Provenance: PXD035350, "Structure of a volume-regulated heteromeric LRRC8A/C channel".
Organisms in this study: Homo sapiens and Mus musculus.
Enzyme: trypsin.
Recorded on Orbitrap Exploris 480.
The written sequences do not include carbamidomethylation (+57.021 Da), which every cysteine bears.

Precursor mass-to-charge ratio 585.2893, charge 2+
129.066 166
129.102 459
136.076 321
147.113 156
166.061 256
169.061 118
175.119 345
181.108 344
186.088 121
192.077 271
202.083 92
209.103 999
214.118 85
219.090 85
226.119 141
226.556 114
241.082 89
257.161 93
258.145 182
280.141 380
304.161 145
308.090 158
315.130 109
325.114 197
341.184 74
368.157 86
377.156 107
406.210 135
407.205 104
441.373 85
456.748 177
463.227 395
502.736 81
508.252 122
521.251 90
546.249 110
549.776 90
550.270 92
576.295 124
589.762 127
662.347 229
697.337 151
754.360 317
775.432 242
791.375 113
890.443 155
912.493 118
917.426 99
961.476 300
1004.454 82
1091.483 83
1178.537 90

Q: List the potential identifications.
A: AHAVEQQMQK 0.99

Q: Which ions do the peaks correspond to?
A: 147.113 (y1); 406.210 (y3); 791.375 (y6); 890.443 (y7); 961.476 (y8); 549.776 (y9^2); 209.103 (b2); 280.141 (b3); 508.252 (b5); 129.102 (y1-H2O); 257.161 (y2-H2O); 258.145 (y2-NH3); 181.108 (a2)

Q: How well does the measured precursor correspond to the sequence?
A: m/z calculated: 585.2902. Resulting error: -1.6 ppm.

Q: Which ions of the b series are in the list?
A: b2, b3 and b5.

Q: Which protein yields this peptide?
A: Calcium homeostasis endoplasmic reticulum protein (CHERP, Q8IWX8, Homo sapiens), residues 136 to 145; it is shared, with other genes numbering 1.

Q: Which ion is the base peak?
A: m/z 209.103, ion b2, the first 2 residues (AH), charge 1+.